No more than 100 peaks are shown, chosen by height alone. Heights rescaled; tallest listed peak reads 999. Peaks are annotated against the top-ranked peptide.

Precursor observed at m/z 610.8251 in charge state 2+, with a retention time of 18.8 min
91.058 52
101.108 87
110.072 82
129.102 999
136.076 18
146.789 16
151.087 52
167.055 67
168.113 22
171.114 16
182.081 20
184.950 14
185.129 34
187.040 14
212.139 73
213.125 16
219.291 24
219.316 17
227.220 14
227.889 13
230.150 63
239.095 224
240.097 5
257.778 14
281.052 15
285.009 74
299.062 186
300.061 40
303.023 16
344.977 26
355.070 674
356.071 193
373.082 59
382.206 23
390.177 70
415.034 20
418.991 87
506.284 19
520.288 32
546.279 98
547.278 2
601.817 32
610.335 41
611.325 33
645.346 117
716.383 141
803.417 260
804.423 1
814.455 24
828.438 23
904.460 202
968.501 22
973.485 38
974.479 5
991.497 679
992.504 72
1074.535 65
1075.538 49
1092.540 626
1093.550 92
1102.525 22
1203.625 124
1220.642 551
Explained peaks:
y1	182.081
y3	390.177
y4	546.279
y5	645.346
y6	716.383
y7	803.417
y8	904.460
y9	991.497
y10	1092.540
b2	230.150
b10 2+	520.288
y9-H2O	973.485
y10-H2O	1074.535
b2-H2O	212.139
b2-NH3	213.125
a1	101.108
precursor-H2O 2+	601.817
precursor	1220.642
internal AV	171.114
Imm-H	110.072
Imm-Y	136.076
y4 iso1	547.278
y7 iso1	804.423
y9 iso1	992.504
y10-H2O iso1	1075.538
y10 iso1	1093.550
Matches:
#1 KTSTSAVRHAY (almost certain)
Monoisotopic mass: 1219.6309 Da
Explained intensity: 51%
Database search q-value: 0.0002
From protein: Stalled ribosome sensor GCN1 (GCN1, Q92616)
Taxon: Homo sapiens

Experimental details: The sample analysed here came from Homo sapiens. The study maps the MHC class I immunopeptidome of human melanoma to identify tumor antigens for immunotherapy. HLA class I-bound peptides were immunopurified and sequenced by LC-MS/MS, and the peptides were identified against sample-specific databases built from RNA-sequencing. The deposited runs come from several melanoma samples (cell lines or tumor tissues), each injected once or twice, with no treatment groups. Recorded for this sample: extract: MHC class I immunoprecipitated peptides. The peptides were analyzed without enzymatic digestion. Spectrometer: orbitrap.